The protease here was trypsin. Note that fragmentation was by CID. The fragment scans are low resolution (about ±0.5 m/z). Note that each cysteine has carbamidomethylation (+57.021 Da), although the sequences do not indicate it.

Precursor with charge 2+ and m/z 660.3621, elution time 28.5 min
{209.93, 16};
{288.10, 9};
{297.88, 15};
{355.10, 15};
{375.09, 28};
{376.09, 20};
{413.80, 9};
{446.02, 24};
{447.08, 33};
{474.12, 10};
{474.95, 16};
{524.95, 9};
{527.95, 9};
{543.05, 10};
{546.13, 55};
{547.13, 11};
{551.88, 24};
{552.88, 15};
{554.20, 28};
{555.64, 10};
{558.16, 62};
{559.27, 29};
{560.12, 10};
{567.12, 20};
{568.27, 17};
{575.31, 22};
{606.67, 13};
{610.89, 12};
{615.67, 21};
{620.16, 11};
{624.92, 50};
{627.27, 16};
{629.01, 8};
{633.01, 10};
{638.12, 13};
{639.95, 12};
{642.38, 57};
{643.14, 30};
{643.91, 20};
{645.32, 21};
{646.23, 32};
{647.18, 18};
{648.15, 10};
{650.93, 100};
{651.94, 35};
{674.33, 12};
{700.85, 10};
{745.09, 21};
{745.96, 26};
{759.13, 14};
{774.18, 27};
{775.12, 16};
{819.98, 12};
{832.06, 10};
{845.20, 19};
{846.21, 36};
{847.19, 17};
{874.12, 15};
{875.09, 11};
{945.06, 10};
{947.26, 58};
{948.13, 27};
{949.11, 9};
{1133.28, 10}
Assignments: 376.09 is y4; 447.08 is y5; 546.13 is y6; 645.32 is y7; 759.13 is y8; 846.21 is y9; 947.26 is y10; 567.12 is y12²⁺; 610.89 is y13²⁺; 474.12 is b5; 774.18 is b8; 558.16 is y12-H2O²⁺; 355.10 is b4-H2O; 543.05 is b6-H2O; 446.02 is a5; 650.93 is p-H2O²⁺; 547.13 is y6+i; 775.12 is b8+i; 847.19 is y9+i; 948.13 is y10+i
Best candidate: VSSVTSNVVAGTAK (99%)
Elemental formula: C55H98N16O21 | Calculated mass: 1318.7092 Da | Measured neutral mass: 1318.710 Da | Order taken from the database: S3-V4, G11-K14